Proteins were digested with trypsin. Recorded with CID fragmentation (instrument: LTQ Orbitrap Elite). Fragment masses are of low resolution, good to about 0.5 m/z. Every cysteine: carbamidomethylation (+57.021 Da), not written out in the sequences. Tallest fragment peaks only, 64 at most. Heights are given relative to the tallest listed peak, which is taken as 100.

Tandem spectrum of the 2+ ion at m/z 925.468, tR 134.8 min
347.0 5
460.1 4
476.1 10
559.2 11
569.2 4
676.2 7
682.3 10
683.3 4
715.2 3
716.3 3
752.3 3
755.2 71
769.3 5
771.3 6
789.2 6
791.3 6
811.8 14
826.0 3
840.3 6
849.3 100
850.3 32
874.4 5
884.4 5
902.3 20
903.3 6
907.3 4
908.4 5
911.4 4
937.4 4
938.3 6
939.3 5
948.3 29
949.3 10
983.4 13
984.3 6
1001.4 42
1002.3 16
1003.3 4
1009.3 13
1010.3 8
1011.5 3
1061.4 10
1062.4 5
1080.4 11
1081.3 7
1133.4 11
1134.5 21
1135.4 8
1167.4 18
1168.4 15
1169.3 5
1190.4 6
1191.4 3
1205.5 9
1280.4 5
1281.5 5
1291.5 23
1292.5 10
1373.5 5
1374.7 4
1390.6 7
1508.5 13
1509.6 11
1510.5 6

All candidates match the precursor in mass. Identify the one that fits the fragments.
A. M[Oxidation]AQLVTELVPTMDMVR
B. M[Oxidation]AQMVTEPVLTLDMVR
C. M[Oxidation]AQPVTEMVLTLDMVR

M[Oxidation]AQLVTELVPTMDMVR, candidate A.

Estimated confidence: 0.99
Annotation: {"849.3": "y7", "948.3": "y8", "1061.4": "y9", "1190.4": "y10", "1291.5": "y11", "1390.6": "y12", "347.0": "b3", "460.1": "b4", "559.2": "b5", "789.2": "b7", "902.3": "b8", "1001.4": "b9", "1373.5": "y12-NH3", "771.3": "b7-H2O", "884.4": "b8-H2O", "983.4": "b9-H2O", "874.4": "a8", "850.3": "y7 M+1", "903.3": "b8 M+1", "949.3": "y8 M+1", "1002.3": "b9 M+1", "1062.4": "y9 M+1", "1191.4": "y10 M+1", "1292.5": "y11 M+1", "1374.7": "y12-NH3 M+1"}